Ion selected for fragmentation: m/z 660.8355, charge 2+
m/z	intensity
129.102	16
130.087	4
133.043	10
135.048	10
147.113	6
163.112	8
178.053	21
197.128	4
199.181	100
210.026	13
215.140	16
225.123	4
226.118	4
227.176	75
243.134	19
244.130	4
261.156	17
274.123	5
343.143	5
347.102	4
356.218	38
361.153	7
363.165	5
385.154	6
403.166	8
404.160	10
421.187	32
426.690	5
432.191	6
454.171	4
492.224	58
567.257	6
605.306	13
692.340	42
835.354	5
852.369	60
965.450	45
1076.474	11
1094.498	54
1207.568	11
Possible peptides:
  ILELC[+57.0215]SIAC[+57.0215]NK, 99%
Modified residues: carbamidomethylation on C5 and carbamidomethylation on C9 | Calculated mass: 1319.6577 Da | Intensity explained: 86% | Backbone bonds with an ion: 9 of 10 | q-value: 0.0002 | Neutral mass: 1319.656 Da | Order taken from the database: none
Peak identities:
129.102  y1-H2O
130.087  y1-NH3
133.043  Imm-C(cam)
147.113  y1
199.181  a2
215.140  int(LE-CO)
225.123  int(LE-H2O)
227.176  b2
243.134  int(LE)
244.130  y2-NH3
261.156  y2
274.123  int(LC[+57.0215])
343.143  int(LC[+57.0215]S-H2O)
356.218  b3
361.153  int(LC[+57.0215]S)
385.154  int(ELC[+57.0215]-H2O)
403.166  int(ELC[+57.0215])
404.160  y3-NH3
421.187  y3
426.690  y7(2+)
432.191  int(C[+57.0215]SIA)
492.224  y4
605.306  y5
692.340  y6
852.369  y7
965.450  y8
1094.498  y9

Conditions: Protease used: trypsin. Recorded with HCD fragmentation (instrument: Q Exactive).